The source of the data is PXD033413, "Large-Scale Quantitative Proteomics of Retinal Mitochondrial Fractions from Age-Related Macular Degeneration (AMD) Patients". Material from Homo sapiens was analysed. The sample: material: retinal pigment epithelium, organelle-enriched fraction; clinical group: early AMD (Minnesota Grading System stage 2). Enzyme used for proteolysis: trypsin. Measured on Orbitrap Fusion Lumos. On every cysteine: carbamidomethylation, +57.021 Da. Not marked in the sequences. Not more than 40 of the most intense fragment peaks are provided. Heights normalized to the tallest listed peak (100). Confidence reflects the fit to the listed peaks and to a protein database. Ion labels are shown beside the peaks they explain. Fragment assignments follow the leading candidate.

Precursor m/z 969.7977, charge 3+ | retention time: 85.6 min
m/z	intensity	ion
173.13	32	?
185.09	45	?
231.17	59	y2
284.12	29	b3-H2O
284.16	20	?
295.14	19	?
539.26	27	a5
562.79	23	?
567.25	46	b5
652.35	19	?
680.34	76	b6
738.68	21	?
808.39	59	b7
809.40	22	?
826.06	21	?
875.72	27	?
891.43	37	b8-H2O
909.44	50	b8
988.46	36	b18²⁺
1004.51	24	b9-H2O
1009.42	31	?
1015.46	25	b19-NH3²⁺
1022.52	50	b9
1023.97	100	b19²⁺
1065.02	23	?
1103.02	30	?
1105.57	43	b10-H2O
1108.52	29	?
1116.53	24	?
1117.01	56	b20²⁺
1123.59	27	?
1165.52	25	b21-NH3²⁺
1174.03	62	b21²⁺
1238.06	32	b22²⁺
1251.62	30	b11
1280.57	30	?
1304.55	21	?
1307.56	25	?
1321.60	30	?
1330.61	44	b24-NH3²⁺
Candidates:
1) DSVQHLQTLTQSGADQHEAWNQTTVI | secure
Modified residues: none; Precursor mass error: -2.8 ppm; Explained intensity: 64%; Backbone bonds with an ion: 12 of 25; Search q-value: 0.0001; Protein match: Peroxisomal acyl-coenzyme A oxidase 2 (ACOX2, Q99424); Location: 513-538